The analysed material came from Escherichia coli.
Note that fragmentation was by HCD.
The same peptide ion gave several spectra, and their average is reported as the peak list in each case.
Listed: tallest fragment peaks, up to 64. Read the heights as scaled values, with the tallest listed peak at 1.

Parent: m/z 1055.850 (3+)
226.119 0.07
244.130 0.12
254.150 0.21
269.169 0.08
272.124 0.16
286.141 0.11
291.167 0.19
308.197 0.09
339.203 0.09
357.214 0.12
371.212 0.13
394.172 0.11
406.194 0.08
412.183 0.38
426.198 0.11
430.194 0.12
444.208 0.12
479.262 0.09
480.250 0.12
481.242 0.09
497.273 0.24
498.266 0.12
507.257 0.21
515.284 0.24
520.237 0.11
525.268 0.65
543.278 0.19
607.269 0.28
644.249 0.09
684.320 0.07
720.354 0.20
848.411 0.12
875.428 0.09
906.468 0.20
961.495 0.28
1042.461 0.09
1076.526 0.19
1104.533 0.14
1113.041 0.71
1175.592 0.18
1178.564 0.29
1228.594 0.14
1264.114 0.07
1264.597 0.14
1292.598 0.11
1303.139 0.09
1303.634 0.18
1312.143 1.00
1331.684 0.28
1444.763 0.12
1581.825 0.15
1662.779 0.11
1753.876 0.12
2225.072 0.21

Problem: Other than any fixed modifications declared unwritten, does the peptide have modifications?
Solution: Yes, it is modified: deamidation on N4.

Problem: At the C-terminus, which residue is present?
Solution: Lysine, i.e. K.

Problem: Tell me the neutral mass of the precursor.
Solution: Neutral mass: 3164.528 Da; formula: (m/z − 1.00728) × 3.

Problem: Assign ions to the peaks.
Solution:
291.17	y3 +SGK
406.19	y4 +D
520.24	y5 +N
607.27	y6 +S
720.35	y7 +L
848.41	y8 +Q
961.50	y9 +L
1076.53	y10 +D
1175.59	y11 +V
1331.68	y13 +GV
1444.76	y14 +L
1581.83	y15 +H
1753.88	y17 +GD
2225.07	y21
1113.04	y21^2+
1178.56	y22^2+ +M
1312.14	y25^2+ +PAV
444.21	b5
543.28	b6 +V
1104.53	y21-NH3^2+
1303.14	y25-H2O^2+
1303.63	y25-NH3^2+
254.15	b3-H2O
426.20	b5-H2O
525.27	b6-H2O
515.28	a6
272.12	internal N(deam)GV
286.14	internal LN(deam)G
430.19	internal LSND
644.25	internal PGMWGD

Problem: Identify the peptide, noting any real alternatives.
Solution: GTLN(deam)GVPAVMPGMWGDHLGVVDLQLSNDSGK - 99%

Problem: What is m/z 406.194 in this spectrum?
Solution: The ion y4 accounts for m/z 406.194: the last 4 residues (DSGK), charge 1+.